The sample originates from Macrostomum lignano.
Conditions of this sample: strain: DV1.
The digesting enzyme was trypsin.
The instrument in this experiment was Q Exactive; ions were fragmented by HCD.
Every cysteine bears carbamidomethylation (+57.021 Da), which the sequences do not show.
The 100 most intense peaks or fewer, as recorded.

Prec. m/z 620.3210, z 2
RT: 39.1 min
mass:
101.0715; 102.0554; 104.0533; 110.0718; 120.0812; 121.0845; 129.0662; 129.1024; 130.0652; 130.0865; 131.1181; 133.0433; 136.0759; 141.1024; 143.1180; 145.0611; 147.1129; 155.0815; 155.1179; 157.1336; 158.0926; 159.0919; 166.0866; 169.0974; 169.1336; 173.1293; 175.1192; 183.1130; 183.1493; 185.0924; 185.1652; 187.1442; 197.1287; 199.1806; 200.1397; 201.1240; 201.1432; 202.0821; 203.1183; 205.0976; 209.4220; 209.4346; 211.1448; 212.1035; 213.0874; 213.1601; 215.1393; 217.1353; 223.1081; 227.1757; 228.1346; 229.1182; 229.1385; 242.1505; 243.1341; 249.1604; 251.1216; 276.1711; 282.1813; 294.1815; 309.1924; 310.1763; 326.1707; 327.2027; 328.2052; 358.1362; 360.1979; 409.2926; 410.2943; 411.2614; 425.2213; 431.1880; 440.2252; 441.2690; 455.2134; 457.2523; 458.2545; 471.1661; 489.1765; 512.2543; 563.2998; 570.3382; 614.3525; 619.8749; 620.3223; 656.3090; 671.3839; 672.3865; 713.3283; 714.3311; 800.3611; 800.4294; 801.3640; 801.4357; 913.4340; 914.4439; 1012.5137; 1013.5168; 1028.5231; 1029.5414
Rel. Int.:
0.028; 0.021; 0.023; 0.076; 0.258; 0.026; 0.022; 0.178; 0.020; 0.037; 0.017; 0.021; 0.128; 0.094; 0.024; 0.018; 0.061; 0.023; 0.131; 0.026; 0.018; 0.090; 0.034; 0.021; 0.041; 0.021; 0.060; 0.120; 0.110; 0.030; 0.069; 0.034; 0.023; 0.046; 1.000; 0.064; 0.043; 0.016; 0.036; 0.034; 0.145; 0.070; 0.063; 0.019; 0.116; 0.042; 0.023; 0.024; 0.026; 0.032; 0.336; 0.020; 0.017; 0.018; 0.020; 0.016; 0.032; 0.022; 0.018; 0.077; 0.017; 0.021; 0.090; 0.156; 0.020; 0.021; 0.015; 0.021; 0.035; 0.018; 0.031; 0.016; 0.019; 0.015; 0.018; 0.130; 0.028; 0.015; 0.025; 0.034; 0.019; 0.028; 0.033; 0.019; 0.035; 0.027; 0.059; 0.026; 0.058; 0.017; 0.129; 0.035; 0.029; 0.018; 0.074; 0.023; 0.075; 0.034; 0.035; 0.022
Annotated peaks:
- 147.1129: y1
- 294.1815: y2
- 425.2213: y3
- 512.2543: y4
- 656.3090: y6
- 713.3283: y7
- 800.3611: y8
- 1012.5137: y10
- 563.2998: y11²⁺
- 228.1346: b2
- 327.2027: b3
- 129.1024: y1-H2O
- 130.0865: y1-NH3
- 276.1711: y2-H2O
- 309.1924: b3-H2O
- 310.1763: b3-NH3
- 200.1397: a2
- 620.3223: parent²⁺
- 145.0611: internal-SG
- 173.1293: internal-LS-CO
- 183.1130: internal-LS-H2O
- 185.1652: internal-IV-CO
- 201.1240: internal-LS
- 202.0821: internal-SGG
- 213.1601: internal-IV
- 104.0533: M immonium
- 120.0812: F immonium
- 121.0845: F immonium M+1
- 201.1432: a2 M+1
- 229.1385: b2 M+1
- 328.2052: b3 M+1
- 714.3311: y7 M+1
- 801.3640: y8 M+1
- 1013.5168: y10 M+1
Rank 1: NIVLSGGSSMFK (prob. 0.99)
Modifications: none
Chemical formula: C54H90N14O17S
Precursor mass error: -4.4 ppm
Explained intensity: 54%
Bond coverage: 10 of 11
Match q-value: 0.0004
Measured neutral mass: 1238.627 Da